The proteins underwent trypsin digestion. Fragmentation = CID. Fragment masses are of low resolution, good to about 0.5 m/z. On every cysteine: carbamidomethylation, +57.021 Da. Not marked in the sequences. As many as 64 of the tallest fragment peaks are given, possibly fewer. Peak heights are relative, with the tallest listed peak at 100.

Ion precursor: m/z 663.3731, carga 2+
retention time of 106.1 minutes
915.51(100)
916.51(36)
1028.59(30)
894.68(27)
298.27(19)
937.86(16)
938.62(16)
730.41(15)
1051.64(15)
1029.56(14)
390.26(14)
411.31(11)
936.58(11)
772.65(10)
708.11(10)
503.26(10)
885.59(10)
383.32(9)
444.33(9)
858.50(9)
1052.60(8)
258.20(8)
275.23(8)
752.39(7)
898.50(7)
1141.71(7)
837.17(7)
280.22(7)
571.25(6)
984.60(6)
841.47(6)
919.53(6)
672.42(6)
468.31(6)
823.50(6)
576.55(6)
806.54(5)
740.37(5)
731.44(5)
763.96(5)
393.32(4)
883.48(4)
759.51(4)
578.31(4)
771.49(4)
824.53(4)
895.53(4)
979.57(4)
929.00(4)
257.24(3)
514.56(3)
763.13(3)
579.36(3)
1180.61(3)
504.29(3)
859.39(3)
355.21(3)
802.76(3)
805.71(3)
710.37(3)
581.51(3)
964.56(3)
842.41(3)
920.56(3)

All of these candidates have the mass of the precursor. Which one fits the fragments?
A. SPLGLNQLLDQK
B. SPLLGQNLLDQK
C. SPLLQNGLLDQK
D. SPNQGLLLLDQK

B (SPLLGQNLLDQK). Count the b and y ions that match: 15 for A, 17 for B, 14 for C and 11 for D.

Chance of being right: 99%
Fragment annotation:
mz,ion
257.24,y2-18
258.20,y2-17
275.23,y2
280.22,b3-18
298.27,b3
383.32,a4
390.26,y3
393.32,b4-18
411.31,b4
468.31,b5
503.26,y4
504.29,y4 isotope
578.31,b6-18
710.37,b7
730.41,y6
731.44,y6 isotope
806.54,b8-17
823.50,b8
824.53,b8 isotope
841.47,y7-17
842.41,y7-17 isotope
858.50,y7
859.39,y7 isotope
898.50,y8-17
915.51,y8
916.51,y8 isotope
919.53,b9-17
920.56,b9-17 isotope
936.58,b9
1028.59,y9
1029.56,y9 isotope
1051.64,b10
1052.60,b10 isotope
1141.71,y10